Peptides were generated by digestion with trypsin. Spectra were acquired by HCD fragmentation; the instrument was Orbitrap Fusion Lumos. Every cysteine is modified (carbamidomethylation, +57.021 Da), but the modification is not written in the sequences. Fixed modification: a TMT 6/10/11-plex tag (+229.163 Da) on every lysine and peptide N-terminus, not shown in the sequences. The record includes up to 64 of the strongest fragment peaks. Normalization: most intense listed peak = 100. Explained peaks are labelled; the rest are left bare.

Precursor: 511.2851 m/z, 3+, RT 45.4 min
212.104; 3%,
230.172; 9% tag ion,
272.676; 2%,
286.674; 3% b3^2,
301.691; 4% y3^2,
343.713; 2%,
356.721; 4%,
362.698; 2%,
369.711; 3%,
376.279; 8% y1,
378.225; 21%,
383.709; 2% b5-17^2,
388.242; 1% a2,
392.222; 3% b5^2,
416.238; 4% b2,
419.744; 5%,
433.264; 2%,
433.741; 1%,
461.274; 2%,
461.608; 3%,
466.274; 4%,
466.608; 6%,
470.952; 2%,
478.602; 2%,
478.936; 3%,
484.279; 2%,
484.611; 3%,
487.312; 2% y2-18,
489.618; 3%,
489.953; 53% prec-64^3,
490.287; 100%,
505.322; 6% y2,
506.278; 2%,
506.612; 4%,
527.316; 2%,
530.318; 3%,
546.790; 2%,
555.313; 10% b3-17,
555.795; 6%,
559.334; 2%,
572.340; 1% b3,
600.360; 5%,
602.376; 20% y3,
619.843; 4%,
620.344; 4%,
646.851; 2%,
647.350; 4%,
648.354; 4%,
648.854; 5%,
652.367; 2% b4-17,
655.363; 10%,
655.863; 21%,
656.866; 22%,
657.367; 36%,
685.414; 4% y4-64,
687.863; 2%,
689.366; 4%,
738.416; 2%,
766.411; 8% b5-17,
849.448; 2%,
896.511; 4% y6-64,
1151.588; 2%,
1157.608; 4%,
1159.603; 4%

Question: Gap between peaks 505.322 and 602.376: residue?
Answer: Between the peaks lies a gap of 97.054, matching proline (P), for which the residue mass is 97.053.

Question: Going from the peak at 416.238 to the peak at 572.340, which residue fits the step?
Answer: The interval measures 156.102 and matches arginine (R), residue mass 156.101.

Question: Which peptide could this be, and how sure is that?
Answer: GERPNM(ox)PEK (confident)

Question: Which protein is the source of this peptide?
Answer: XkdN-like protein (Dhaf_4806, B8FZ49), residues 10 to 18.

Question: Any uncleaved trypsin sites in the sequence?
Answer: It has none.

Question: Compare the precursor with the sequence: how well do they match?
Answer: Calculated m/z: 511.2816; error: +6.8 ppm.